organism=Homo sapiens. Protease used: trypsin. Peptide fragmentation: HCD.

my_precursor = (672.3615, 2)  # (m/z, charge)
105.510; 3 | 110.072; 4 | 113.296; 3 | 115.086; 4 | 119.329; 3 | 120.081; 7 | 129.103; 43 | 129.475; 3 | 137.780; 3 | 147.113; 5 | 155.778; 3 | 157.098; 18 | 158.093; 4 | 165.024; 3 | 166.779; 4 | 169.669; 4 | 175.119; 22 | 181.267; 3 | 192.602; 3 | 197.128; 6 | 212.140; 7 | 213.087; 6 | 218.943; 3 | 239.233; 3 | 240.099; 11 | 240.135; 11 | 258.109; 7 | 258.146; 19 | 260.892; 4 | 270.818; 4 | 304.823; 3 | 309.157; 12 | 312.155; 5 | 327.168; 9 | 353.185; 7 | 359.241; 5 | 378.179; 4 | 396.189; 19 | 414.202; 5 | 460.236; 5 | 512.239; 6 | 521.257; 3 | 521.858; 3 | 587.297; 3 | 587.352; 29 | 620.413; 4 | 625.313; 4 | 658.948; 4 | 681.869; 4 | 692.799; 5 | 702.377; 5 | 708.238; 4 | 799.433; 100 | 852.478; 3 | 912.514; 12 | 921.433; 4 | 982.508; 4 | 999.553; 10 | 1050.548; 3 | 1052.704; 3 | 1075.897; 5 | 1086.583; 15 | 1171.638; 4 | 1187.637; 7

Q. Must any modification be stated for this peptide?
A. Yes. Present: carbamylation on the N-terminus.

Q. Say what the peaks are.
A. 129.103 -> a1, 157.098 -> b1, 158.093 -> y1-NH3, 175.119 -> y1, 213.087 -> internal PD, 240.135 -> b2-H2O, 258.146 -> b2, 312.155 -> internal PDV, 327.168 -> b3-H2O, 359.241 -> y3, 414.202 -> b4-H2O, 512.239 -> internal PDVEA, 587.352 -> y5, 702.377 -> y6, 799.433 -> y7, 912.514 -> y8, 999.553 -> y9, 1086.583 -> y10, 1187.637 -> y11

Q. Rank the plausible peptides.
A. {"[+43.0058]-LTSSLPDVEALR": "very high, 99%"}

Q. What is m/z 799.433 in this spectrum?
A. The signal at m/z 799.433 is annotated y7: the last 7 residues (PDVEALR), charge 1+.

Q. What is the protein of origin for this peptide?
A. Probable E3 ubiquitin-protein ligase HERC4 (HERC4, Q5GLZ8), residues 494 to 505.

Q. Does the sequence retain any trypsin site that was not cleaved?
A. Count: 0.